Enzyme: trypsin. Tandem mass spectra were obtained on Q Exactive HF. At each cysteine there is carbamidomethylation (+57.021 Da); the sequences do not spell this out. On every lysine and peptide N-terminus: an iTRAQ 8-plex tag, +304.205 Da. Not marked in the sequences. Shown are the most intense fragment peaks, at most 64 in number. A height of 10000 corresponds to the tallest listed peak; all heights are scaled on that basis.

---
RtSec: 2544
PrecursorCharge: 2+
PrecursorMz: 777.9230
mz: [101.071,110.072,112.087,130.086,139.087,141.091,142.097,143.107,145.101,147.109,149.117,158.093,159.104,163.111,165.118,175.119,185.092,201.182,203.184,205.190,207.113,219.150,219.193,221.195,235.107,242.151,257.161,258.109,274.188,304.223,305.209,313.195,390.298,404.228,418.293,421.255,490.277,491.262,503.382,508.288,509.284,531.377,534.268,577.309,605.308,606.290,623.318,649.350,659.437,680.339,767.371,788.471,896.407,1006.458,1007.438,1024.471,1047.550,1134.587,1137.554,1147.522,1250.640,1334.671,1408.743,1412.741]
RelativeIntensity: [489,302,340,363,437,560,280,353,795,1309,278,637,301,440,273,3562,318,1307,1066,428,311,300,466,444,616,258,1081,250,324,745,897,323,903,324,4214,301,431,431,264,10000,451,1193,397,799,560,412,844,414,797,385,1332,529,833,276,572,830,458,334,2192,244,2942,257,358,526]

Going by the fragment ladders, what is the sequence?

Precursor at m/z 777.9230 and 2+, hence neutral mass 1553.831 Da.

y ladder as read from the C-terminus, with water plus a proton (19.018) as the base:
y1 175.119: +156.101 = R
y2 274.188: +99.069 = V
y3 421.255: +147.067 = F
y4 508.288: +87.033 = S
y5 623.318: +115.030 = possibly D
y6 680.339: +57.021 = G
y7 767.371: +87.032 = S
y8 896.407: +129.036 = E
y9 1024.471: +128.064 = Q
y10 1137.554: +113.083 = L/I
Last y -> MH+ (whole peptide): 417.28 = L/I with the terminal +304.21

b ions in order from the N-terminus, measured from a proton (1.007):
b1 418.293: +417.286 = L/I with the terminal +304.21
b2 531.377: +113.084 = L/I
b3 659.437: +128.060 = Q
b4 788.471: +129.034 = E
b? 1047.550: +259.079 = a gap (residues unknown)
b? 1134.587: +87.037 = S
What remains between the final b ion and the whole peptide (MH+, less water)? 402.24 = a gap (residues unknown)

What the steps support is LLQESG<gap 115.030>SFVR; they leave the rest open. L = Leu or Ile.

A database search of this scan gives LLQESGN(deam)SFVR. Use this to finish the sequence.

Gap 115.030 -> N(deam) (115.027)
Calculated mass 1553.836 Da; observed 1553.831 Da.

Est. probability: 99%
Ions assigned: 508.288 y4; 418.293 b1; 175.119 y1; 1137.554 y10; 767.371 y7; 531.377 b2; 257.161 y2-NH3; 390.298 a1; 623.318 y5; 896.407 y8; 1024.471 y9; 659.437 b3; 158.093 y1-NH3; 235.107 internal-SF; 1007.438 y9-NH3; 605.308 y5-H2O; 788.471 b4; 101.071 Q immonium; 1047.550 b7; 490.277 y4-H2O; 491.262 y4-NH3; 606.290 y5-NH3; 680.339 y6; 112.087 R-NH3 immonium; 1134.587 b8; 274.188 y2; 404.228 y3-NH3; 207.113 internal-SF-CO; 421.255 y3; 1006.458 y9-H2O; 503.382 a2; 242.151 internal-LQ; 258.109 internal-QE